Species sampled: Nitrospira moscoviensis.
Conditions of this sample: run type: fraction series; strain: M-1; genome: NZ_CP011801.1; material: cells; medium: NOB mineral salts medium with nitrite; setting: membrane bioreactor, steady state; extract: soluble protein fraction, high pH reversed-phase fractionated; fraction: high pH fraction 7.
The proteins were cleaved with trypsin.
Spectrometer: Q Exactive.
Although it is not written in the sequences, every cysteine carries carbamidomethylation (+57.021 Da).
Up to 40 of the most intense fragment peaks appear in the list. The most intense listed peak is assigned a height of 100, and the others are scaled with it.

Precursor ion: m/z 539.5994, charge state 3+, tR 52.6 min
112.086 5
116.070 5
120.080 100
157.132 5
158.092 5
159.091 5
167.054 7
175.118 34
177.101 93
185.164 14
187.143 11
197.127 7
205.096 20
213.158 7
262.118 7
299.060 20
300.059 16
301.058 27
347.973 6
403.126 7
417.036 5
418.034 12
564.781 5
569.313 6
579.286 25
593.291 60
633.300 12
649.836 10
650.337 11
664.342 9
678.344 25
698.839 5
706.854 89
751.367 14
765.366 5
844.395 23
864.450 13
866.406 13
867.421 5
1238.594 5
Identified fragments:
175.118 → y1+ +R
633.300 → y5+
844.395 → y7+ +PN
564.781 → y9++ +QR
593.291 → y10++ +G
649.836 → y11++ +L
678.344 → y12++ +G
706.854 → y13++ +G
205.096 → b2+ +GF
262.118 → b3+ +G
158.092 → y1-NH3+
177.101 → a2+
112.086 → imm R-NH3
120.080 → imm F
650.337 → y11++ iso1
Candidates, best first:
1. GFGGLGQRPNPMTER (prob. 99%)
PTMs: none
Elemental formula: C68H109N23O21S
Theoretical neutral mass: 1615.7889 Da
Precursor mass error: -7.7 ppm
Intensity explained: 66%
Species: Nitrospira moscoviensis
Residues the ladder does not order: G1-F2, Q7-R8, P9-N10, P11-E14